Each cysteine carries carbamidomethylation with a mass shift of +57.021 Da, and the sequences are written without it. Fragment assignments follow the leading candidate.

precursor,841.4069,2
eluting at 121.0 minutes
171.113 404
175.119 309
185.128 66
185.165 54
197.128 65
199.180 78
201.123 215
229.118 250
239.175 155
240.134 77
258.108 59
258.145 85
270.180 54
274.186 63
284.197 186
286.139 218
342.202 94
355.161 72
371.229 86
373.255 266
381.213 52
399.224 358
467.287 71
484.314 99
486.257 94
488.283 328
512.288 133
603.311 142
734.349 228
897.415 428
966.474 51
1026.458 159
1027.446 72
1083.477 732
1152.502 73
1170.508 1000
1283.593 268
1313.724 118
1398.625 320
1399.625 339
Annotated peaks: 175.119 (y1 +R), 274.186 (y2 +V), 373.255 (y3 +V), 488.283 (y4 +D), 603.311 (y5 +D), 734.349 (y6 +M), 897.415 (y7 +Y), 1026.458 (y8 +E), 1083.477 (y9 +G), 1170.508 (y10 +S), 1283.593 (y11 +L), 1398.625 (y12 +D), 171.113 (b2 +GL), 284.197 (b3 +L), 399.224 (b4 +D), 1152.502 (y10-H2O), 381.213 (b4-H2O), 371.229 (a4), 201.123 (int LS), 229.118 (int LD), 240.134 (int LSG-H2O), 258.145 (int LSG), 342.202 (int LLD), 1399.625 (y12 M+1)
Putative peptide: GLLDLSGEYMDDVVR, probability 99%
Molecular formula: C72H116N18O26S | Theoretical neutral mass: 1680.8029 Da | Precursor mass error: -2.2 ppm | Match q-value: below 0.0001 | Protein match: cytochrome-c oxidase (ccoN-1, Q5LMN7) | Neutral mass: 1680.799 Da

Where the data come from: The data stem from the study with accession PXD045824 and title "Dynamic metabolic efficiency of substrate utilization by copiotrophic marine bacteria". Species in the dataset: Alteromonas macleodii and Ruegeria pomeroyi DSS-3. Experimental condition: strain: DSS-3; material: cells; medium: acetate. Digest: trypsin. Data were collected on Orbitrap Fusion.